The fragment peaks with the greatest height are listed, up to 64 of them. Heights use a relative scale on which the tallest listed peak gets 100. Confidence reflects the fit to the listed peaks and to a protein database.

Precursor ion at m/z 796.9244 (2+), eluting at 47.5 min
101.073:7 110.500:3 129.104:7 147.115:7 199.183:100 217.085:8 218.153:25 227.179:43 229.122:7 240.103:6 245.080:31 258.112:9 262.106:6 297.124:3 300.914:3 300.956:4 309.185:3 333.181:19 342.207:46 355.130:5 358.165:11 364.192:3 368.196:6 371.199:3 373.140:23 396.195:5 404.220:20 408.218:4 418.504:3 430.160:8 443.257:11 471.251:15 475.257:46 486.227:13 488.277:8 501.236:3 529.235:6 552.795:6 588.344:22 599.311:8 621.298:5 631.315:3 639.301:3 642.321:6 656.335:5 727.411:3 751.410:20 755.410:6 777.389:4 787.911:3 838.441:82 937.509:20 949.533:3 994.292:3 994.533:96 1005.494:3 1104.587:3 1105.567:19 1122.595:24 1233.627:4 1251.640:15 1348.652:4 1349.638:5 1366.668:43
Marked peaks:
y1: 147.115
y2: 218.153
y3: 333.181
y4: 404.220
y5: 475.257
y6: 588.344
y7: 751.410
y8: 838.441
y9: 937.509
y10: 994.533
y11: 1122.595
y12: 1251.640
y13: 1366.668
b2: 227.179
b3: 342.207
b4: 471.251
b5: 599.311
b6: 656.335
b7: 755.410
b9: 1005.494
y1-H2O: 129.104
y11-H2O: 1104.587
y11-NH3: 1105.567
y11-H2O(2+): 552.795
y12-H2O: 1233.627
y13-H2O: 1348.652
y13-NH3: 1349.638
b6-NH3: 639.301
a2: 199.183
a4: 443.257
a7: 727.411
precursor-H2O(2+): 787.911
int(DE-CO): 217.085
int(LD): 229.122
int(EQ-H2O): 240.103
int(DE): 245.080
int(EQ): 258.112
int(DEQ-H2O): 355.130
int(LDE): 358.165
int(SYI): 364.192
int(IAAD): 371.199
int(DEQ): 373.140
int(DEQG): 430.160
int(LDEQ): 486.227
imm(Q): 101.073
Match: LLDEQGVSYIAADAK (confidence 99%)
Modifications: none; Calculated mass: 1591.8094 Da; Cleavages seen: 13 of 14; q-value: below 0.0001; From protein: dTDP-4-dehydrorhamnose reductase (rfbD, A0A2R7ZYF1); Protein positions: 19-33; Precursor neutral mass: 1591.834 Da

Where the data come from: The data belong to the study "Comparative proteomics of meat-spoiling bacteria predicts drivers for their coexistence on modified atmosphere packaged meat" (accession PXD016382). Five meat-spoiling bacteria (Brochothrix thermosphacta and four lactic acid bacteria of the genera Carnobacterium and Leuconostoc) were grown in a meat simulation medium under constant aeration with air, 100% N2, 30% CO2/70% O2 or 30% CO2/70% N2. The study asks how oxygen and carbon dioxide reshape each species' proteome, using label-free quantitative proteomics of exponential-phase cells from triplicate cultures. Conditions of this sample: material: bacterial cells; medium: meat simulation medium; time: exponential growth phase. Protein cleavage by trypsin. MS instrument: Q Exactive HF-X | fragmentation: HCD.